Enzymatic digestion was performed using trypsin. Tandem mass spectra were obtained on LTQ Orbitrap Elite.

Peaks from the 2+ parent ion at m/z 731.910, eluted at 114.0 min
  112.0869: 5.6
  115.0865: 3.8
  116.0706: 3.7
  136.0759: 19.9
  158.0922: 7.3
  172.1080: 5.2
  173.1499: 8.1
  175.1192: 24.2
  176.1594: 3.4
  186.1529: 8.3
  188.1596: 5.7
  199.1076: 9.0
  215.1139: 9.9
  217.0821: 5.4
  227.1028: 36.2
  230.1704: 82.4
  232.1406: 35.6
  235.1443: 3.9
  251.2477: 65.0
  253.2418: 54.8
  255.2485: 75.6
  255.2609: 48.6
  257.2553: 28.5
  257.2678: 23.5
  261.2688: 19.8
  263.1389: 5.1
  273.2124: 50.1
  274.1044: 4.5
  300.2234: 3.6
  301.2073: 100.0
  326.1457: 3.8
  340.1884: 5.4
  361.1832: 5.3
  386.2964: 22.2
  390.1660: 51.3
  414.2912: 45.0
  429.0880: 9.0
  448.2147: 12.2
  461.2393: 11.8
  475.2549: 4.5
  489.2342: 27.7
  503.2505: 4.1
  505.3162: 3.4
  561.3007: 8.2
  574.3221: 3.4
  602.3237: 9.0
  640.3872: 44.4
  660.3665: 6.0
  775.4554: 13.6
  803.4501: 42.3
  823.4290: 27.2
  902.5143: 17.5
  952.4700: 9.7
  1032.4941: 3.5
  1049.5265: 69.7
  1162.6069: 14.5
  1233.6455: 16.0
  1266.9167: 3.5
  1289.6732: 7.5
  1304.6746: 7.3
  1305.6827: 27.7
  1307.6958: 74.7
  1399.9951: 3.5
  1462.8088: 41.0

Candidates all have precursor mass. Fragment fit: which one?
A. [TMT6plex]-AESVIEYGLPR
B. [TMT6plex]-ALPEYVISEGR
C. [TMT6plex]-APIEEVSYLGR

B fits best. The number of matched b and y ions is 3 for A, 15 for B and 7 for C.

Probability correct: 0.99
Identified fragments:
  175.1192 y1
  232.1406 y2
  361.1832 y3
  448.2147 y4
  561.3007 y5
  660.3665 y6
  823.4290 y7
  952.4700 y8
  1049.5265 y9
  1162.6069 y10
  301.2073 b1
  414.2912 b2
  640.3872 b4
  803.4501 b5
  902.5143 b6
  158.0922 y1-NH3
  215.1139 y2-NH3
  1032.4941 y9-NH3
  273.2124 a1
  386.2964 a2
  775.4554 a5
  1462.8088 p
  199.1076 internal PE-CO
  217.0821 internal SE
  227.1028 internal PE
  235.1443 internal YV-CO
  263.1389 internal YV
  274.1044 internal SEG
  340.1884 internal LPE
  390.1660 internal PEY
  489.2342 internal PEYV
  503.2505 internal LPEY
  112.0869 imm R-NH3
  136.0759 imm Y
  230.1704 tag ion